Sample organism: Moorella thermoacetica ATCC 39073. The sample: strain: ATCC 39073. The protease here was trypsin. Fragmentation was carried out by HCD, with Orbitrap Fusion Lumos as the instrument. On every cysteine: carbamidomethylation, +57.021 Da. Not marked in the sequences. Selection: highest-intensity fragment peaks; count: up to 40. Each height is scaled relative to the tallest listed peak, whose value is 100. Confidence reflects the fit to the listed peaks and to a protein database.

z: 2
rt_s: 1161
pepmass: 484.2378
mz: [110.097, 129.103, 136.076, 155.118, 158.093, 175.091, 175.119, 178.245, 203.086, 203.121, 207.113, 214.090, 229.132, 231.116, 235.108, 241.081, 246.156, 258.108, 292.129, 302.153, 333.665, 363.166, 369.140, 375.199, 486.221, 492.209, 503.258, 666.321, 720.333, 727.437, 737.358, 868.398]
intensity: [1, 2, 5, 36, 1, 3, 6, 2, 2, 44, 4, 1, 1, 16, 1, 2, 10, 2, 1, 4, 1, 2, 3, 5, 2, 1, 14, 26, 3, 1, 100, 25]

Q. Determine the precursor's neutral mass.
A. From (m/z − 1.00728) × 2 we get 966.461 Da.

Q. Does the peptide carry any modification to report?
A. Nope.

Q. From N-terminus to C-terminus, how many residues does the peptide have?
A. 8 amino acid residues.

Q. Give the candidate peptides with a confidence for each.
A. VMAYQEAR
Estimated probability: 0.99

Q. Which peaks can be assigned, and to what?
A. 136.076 = imm. Y; 158.093 = y1-NH3; 175.091 = int MA-CO; 175.119 = y1; 203.086 = int MA; 203.121 = a2; 207.113 = int AY-CO; 229.132 = y2-NH3; 231.116 = b2; 235.108 = int AY; 246.156 = y2; 258.108 = int QE; 292.129 = int YQ; 302.153 = b3; 333.665 = y5++; 363.166 = int AYQ; 375.199 = y3; 492.209 = int AYQE; 503.258 = y4; 666.321 = y5; 720.333 = y6-NH3; 737.358 = y6; 868.398 = y7